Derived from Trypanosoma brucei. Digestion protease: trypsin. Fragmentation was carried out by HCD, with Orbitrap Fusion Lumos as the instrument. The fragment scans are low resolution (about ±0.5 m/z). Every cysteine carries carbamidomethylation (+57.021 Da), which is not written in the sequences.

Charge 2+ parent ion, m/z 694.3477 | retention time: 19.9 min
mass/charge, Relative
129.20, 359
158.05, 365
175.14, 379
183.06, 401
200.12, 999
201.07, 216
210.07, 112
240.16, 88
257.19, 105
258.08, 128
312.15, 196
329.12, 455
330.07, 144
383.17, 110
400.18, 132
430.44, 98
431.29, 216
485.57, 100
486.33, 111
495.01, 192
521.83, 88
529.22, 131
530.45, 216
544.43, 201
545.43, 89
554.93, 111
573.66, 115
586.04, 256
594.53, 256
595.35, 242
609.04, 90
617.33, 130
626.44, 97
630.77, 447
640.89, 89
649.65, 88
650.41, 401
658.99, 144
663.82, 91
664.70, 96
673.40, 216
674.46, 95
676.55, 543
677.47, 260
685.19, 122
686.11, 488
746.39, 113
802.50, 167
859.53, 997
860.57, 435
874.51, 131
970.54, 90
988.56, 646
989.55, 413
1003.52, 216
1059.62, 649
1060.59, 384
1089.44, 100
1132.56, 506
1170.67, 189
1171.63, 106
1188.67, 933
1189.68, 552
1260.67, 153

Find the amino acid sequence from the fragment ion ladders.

The precursor ion (m/z 694.3477, charge 2+) has a neutral mass of 1386.681 Da.

From a start of water plus a proton (19.018), the y ions read from the C-terminal end:
y1 175.14: +156.12 = R
y3 431.29: +256.15 = tentatively K/Q + K/Q
y4 544.43: +113.14 = L/I
y5 673.40: +128.97 = E
y6 802.50: +129.10 = E
y7 859.53: +57.03 = G
y8 988.56: +129.03 = E
y9 1059.62: +71.06 = A
y10 1188.67: +129.05 = E
End of the y ladder to MH+: 199.02 = possibly A + K/Q (order not shown)

From a start of one proton (1.007), the b ions read from the N-terminal end:
b2 200.12: +199.11 = possibly A + K/Q (order not shown)
b3 329.12: +129.00 = E
b4 400.18: +71.06 = A
b5 529.22: +129.04 = E

What the steps support is <gap 199.11>EAEGEEL<gap 256.15>R; they leave the rest open. L is written for L/I.

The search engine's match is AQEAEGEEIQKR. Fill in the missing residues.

199.11: AQ, 199.096 by calculation
256.15: QK, 256.154 by calculation
Calculated mass 1386.674 Da; observed 1386.681 Da.

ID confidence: 99%
Marked peaks: 175.14 -> y_1, 183.06 -> b_2-NH3, 200.12 -> b_2, 312.15 -> b_3-NH3, 329.12 -> b_3, 383.17 -> b_4-NH3, 400.18 -> b_4, 430.44 -> y_7^2, 431.29 -> y_3, 495.01 -> y_8^2, 529.22 -> b_5, 530.45 -> y_9^2, 544.43 -> y_4, 545.43 -> y_4 isotope, 658.99 -> y_11^2, 673.40 -> y_5, 674.46 -> y_5 isotope, 802.50 -> y_6, 859.53 -> y_7, 860.57 -> y_7 isotope, 970.54 -> y_8-H2O, 988.56 -> y_8, 989.55 -> y_8 isotope, 1059.62 -> y_9, 1060.59 -> y_9 isotope, 1188.67 -> y_10, 1189.68 -> y_10 isotope